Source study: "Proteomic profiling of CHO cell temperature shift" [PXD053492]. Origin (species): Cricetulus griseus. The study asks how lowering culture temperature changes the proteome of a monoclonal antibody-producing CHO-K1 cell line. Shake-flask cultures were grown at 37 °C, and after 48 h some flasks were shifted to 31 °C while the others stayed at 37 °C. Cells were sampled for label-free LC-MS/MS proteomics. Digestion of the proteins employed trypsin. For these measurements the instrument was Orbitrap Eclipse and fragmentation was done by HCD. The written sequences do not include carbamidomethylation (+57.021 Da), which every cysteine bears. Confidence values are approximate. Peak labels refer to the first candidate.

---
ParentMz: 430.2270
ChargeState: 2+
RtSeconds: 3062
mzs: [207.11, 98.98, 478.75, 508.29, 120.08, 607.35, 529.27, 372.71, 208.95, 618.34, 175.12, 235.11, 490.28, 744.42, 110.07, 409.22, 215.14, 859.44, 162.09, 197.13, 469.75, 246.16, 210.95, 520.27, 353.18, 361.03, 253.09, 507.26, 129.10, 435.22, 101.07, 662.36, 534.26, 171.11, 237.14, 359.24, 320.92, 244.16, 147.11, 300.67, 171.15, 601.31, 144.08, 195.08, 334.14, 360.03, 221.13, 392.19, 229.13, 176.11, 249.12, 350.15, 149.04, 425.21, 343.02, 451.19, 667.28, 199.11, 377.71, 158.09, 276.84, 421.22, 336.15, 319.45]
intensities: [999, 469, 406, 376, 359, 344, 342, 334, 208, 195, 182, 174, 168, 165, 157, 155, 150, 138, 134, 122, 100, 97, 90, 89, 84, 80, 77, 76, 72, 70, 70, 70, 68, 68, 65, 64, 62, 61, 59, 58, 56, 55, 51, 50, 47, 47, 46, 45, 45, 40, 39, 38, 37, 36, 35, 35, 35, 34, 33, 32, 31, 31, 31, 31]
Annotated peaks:
y1 175.12
y2 246.16
y3 409.22
y4 508.29
y5 607.35
y6 744.42
y6 2+ 372.71
b2 253.09
y1-NH3 158.09
y2-NH3 229.13
y3-NH3 392.19
y4-H2O 490.28
p-H2O 2+ 421.22
p 859.44
imm. H 110.07
Proposed peptides:
  DHVVYAR: fairly confident
PTMs: none | Elemental formula: C38H58N12O11 | Precursor error: +5.4 ppm | Explained intensity: 29% | Precursor neutral mass: 858.439 Da | Order not fixed by the main ion series: none